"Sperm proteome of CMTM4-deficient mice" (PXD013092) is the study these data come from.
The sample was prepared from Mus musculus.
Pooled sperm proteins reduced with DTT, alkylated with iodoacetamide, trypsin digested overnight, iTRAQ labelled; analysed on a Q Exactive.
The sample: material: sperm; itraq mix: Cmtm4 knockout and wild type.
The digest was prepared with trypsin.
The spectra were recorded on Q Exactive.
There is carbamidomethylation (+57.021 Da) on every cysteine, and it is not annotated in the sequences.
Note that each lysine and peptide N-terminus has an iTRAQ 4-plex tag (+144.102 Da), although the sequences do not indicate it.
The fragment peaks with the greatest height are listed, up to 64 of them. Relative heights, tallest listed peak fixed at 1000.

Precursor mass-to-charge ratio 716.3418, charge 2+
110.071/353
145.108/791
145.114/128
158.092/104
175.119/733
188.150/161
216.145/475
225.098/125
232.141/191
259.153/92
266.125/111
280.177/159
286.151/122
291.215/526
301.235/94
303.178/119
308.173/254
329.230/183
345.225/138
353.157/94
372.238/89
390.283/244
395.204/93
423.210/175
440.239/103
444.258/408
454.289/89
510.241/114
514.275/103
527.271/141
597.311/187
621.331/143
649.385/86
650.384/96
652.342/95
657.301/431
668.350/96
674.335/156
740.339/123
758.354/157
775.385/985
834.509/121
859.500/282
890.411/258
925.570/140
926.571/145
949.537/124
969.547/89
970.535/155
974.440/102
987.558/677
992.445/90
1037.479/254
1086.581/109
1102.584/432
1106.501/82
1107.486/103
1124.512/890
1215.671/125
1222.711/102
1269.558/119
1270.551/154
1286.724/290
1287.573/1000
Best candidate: YSFDTFSHQR
Conf.: 0.99
Mods: only the fixed ones
Chemical formula: C62[13C]3H90N17[15N]O19
Monoisotopic mass: 1430.6701 Da
Precursor mass error: -0.7 ppm
Intensity explained: 49%
Neutral mass: 1430.669 Da
Order not fixed by the main ion series: none
Ions assigned: 110.07 immonium H, 145.11 whole tag, 158.09 y1-NH3, 175.12 y1, 225.10 int. SH, 266.13 int. HQ, 280.18 a1, 286.15 y2-NH3, 303.18 y2, 308.17 b1, 353.16 int. SHQ, 395.20 b2, 423.21 y3-NH3, 440.24 y3, 510.24 y4-NH3, 514.28 a3, 527.27 y4, 657.30 b4, 674.34 y5, 740.34 b5-H2O, 758.35 b5, 775.39 y6, 890.41 y7, 974.44 b7-H2O, 992.45 b7, 1037.48 y8, 1106.50 y9-H2O, 1107.49 y9-NH3, 1124.51 y9